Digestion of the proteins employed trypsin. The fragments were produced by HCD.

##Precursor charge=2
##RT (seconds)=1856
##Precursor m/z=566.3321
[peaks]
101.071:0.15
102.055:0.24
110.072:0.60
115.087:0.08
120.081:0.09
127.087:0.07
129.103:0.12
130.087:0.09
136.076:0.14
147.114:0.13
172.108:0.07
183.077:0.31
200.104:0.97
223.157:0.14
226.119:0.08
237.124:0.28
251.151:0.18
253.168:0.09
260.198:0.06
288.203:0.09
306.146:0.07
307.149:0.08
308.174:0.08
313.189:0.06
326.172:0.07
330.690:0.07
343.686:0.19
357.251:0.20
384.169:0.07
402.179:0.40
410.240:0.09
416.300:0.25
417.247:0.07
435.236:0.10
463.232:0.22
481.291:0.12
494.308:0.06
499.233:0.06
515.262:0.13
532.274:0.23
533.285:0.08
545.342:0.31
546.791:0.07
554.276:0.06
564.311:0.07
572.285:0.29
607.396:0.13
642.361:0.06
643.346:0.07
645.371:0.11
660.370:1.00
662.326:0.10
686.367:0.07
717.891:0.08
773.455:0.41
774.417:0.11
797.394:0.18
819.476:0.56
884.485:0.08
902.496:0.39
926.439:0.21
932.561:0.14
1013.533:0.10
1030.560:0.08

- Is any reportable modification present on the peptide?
  No.

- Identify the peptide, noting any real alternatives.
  {"AQLPDIHPIK": "99%"}

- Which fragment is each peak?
  y1+	147.11
y2+	260.20
y3+	357.25
y4+	494.31
y5+	607.40
y7+	819.48
y8+	932.56
b2+	200.10
b3+	313.19
b4+	410.24
y1-H2O+	129.10
y1-NH3+	130.09
b2-NH3+	183.08
a2+	172.11
int. LPD	326.17
int. PDIH	463.23
immonium Q	101.07
immonium H	110.07
Likely interfering peptide: TYHLGPQEIDEIRK, charge 3, m/z 566.97; its peaks: b3+ 402.18, y3+ 416.30, b4+ 515.26, y4+ 545.34, b5+ 572.29, y5+ 660.37, y6+ 773.46, b7+ 797.39, y7+ 902.50, b8+ 926.44, y8+ 1030.56